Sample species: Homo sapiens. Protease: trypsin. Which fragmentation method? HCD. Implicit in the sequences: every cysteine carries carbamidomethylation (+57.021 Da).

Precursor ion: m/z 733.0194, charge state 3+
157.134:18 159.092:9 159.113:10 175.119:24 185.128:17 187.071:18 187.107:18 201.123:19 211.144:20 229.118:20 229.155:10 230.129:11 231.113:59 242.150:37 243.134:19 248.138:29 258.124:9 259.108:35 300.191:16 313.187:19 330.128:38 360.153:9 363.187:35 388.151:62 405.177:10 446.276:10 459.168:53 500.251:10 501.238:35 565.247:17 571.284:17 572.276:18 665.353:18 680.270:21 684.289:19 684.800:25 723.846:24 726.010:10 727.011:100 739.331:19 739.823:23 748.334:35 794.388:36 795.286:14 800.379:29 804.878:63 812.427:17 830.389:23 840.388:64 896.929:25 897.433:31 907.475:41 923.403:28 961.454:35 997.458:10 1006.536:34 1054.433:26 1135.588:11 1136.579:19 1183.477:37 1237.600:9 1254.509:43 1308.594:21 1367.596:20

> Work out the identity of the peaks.
y3 at 363.187, y5 at 565.247, y6 at 680.270, y7 at 795.286, y8 at 923.403, y9 at 1054.433, y10 at 1183.477, y11 at 1254.509, y12 at 1367.596, y13^2 at 748.334, y14^2 at 804.878, y15^2 at 840.388, y16^2 at 896.929, b3 at 405.177, b17^2 at 961.454, y13-H2O^2 at 739.331, y13-NH3^2 at 739.823, b2-H2O at 258.124, b2-NH3 at 259.108, b3-NH3 at 388.151, b4-H2O at 500.251, b4-NH3 at 501.238, b5-H2O at 571.284, b5-NH3 at 572.276, b7-H2O at 812.427, a2 at 248.138, prec-H2O^3 at 727.011, internal LA-CO at 157.134, internal LA at 185.128, internal LQ at 242.150, internal EL at 243.134, internal ALQ at 313.187, y16^2 isotope at 897.433

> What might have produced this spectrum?
QFELALQLAEMKDDSDSEK
Confidence in the match: high
Other contenders: none close

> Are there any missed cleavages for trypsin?
It contains 1, located after K12.

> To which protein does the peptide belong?
Vam6/Vps39-like protein (VPS39, Q96JC1), residues 323 to 341.

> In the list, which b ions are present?
b3 and b17.